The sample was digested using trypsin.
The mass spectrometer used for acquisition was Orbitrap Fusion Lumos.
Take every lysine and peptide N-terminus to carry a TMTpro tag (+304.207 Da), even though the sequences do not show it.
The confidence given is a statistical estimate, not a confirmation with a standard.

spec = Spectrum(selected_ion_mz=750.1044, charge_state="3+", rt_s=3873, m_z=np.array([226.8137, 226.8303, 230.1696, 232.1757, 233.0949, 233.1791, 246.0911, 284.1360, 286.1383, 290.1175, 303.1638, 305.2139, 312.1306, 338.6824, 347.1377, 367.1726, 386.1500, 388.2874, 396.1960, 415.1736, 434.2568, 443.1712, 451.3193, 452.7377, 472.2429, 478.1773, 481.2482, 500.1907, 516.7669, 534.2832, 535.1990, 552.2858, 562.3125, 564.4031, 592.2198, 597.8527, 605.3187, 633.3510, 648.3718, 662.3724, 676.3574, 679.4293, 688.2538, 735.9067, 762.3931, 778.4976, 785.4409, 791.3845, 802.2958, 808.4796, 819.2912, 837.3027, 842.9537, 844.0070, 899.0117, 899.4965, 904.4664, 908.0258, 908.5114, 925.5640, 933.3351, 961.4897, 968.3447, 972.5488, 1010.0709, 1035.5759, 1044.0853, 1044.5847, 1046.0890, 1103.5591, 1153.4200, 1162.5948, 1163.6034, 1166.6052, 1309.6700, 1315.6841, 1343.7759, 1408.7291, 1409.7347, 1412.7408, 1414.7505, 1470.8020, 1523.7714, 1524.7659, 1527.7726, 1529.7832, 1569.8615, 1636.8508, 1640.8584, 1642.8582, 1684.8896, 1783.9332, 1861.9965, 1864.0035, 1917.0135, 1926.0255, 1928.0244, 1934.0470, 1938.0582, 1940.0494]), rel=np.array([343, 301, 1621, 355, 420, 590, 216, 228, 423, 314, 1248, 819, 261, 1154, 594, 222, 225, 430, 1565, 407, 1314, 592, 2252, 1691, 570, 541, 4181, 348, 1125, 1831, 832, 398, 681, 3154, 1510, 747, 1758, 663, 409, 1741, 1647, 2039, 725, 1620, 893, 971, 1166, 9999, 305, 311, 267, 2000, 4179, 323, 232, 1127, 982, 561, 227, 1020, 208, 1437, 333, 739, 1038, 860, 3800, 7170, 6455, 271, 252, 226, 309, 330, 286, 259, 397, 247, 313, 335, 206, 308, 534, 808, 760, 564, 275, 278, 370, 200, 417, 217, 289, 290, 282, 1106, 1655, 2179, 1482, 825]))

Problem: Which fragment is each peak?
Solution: y1 = 451.3193, y2 = 564.4031, y3 = 679.4293, y4 = 778.4976, y5 = 925.5640, y8^2 = 808.4796, y10^2 = 908.0258, b1 = 434.2568, b2 = 562.3125, b3 = 633.3510, b4 = 762.3931, b5^2 = 597.8527, b6^2 = 662.3724, b7 = 1470.8020, b7^2 = 735.9067, b8 = 1569.8615, b8^2 = 785.4409, b9 = 1684.8896, b9^2 = 842.9537, b10^2 = 899.4965, tag ion = 305.2139

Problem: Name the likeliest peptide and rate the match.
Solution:
  EQAEKEFVDIK 99%

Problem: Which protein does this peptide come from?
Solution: ATP synthase subunit b (atpF, Q6MGM3), residues 80 to 90.